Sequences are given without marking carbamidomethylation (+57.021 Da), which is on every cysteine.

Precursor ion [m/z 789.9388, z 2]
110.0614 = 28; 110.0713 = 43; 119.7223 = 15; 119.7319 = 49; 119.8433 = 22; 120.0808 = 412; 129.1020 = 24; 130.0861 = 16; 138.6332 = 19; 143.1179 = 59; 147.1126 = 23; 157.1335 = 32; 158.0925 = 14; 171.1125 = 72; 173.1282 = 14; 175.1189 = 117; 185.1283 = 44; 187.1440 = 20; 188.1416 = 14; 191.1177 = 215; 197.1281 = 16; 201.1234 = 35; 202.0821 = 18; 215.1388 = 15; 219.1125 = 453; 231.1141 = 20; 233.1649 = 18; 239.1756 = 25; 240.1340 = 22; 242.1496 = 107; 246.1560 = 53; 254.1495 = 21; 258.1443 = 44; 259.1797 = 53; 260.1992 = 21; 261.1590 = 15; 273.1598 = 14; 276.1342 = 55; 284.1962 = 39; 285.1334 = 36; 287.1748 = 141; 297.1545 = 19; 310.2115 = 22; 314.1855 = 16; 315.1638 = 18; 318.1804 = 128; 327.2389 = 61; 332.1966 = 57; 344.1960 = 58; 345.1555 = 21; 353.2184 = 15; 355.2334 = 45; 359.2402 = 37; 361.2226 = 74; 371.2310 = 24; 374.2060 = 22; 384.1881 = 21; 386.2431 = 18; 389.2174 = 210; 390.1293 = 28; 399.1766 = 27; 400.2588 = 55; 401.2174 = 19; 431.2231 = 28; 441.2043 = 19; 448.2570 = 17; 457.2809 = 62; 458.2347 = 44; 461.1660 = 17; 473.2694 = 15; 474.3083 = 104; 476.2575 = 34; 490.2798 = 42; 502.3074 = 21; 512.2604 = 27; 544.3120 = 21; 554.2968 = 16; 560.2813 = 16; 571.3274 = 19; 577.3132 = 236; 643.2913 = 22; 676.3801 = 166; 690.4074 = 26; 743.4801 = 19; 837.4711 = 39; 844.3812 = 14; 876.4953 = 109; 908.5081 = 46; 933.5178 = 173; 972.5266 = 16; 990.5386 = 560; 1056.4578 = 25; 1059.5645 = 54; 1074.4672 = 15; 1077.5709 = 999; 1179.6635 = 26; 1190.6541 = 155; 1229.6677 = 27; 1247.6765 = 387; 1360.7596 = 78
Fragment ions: 120.0808 (imm F) | 143.1179 (int. LG-CO) | 157.1335 (int. AL-CO) | 158.0925 (y1-NH3) | 171.1125 (int. LG) | 173.1282 (int. LS-CO) | 175.1189 (y1) | 185.1283 (int. AL) | 191.1177 (a2) | 201.1234 (int. LS) | 202.0821 (int. SGG) | 219.1125 (b2) | 240.1340 (int. GLS-H2O) | 242.1496 (int. ALG) | 246.1560 (y2) | 258.1443 (int. GLS) | 284.1962 (int. LGL) | 314.1855 (b3-H2O) | 315.1638 (int. GLSG) | 332.1966 (b3) | 355.2334 (int. ALGL) | 359.2402 (y3) | 361.2226 (a4) | 371.2310 (int. LGLS) | 389.2174 (b4) | 490.2798 (y4) | 560.2813 (y5-NH3) | 571.3274 (b6-H2O) | 577.3132 (y5) | 676.3801 (y6) | 876.4953 (y8) | 933.5178 (y9) | 972.5266 (y10-H2O) | 990.5386 (y10) | 1059.5645 (y11-H2O) | 1077.5709 (y11) | 1190.6541 (y12) | 1229.6677 (y13-H2O) | 1247.6765 (y13) | 1360.7596 (y14)
Peptide candidates:
- FALGLSGGSLVSMLAR, probability 99%
Formula: C70H119N19O20S
Theoretical neutral mass: 1577.8599 Da
Mass error: +2.0 ppm
Bond coverage: 13 of 15
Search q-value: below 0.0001
Protein: 6-phosphogluconolactonase (PGLS, O95336)
Residues the ladder does not order: F1-A2, S9-L10

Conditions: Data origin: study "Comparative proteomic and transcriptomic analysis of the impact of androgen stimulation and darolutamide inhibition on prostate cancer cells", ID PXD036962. The sample derives from Homo sapiens. Conditions of this sample: strain: VCaP; material: prostate cancer cell line. Proteolysis: trypsin. Acquisition: HCD on Q Exactive Plus.